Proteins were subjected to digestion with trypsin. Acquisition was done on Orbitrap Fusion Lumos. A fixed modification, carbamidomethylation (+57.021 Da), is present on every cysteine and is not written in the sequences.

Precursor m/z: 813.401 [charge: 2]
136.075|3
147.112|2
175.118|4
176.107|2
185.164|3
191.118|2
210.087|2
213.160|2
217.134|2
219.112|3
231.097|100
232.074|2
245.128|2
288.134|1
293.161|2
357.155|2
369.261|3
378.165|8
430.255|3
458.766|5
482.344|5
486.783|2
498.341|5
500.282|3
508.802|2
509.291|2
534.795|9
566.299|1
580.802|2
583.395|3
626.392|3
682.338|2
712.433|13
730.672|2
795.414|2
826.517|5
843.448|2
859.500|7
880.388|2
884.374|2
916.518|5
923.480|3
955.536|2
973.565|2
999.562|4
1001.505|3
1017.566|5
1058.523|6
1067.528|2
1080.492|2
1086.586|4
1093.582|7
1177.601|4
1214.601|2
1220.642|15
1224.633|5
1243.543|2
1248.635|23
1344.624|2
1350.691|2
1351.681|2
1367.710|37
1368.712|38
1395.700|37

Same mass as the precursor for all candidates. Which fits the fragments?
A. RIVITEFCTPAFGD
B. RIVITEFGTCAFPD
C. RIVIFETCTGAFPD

RIVITEFGTCAFPD, listed as B.

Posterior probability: 0.99
Peak assignments: 185.164 (int(IV-CO)) | 191.118 (int(AF-CO)) | 213.160 (int(IV)) | 217.134 (int(FP-CO)) | 219.112 (int(AF)) | 231.097 (y2) | 232.074 (int(CA)) | 245.128 (int(FP)) | 369.261 (b3) | 378.165 (y3) | 430.255 (b7^2+) | 458.766 (b8^2+) | 482.344 (b4) | 500.282 (b9-H2O^2+) | 509.291 (b9^2+) | 583.395 (b5) | 712.433 (b6) | 859.500 (b7) | 916.518 (b8) | 999.562 (b9-H2O) | 1017.566 (b9) | 1177.601 (b10) | 1220.642 (a11) | 1248.635 (b11) | 1367.710 (a12) | 1368.712 (a12 isotope) | 1395.700 (b12)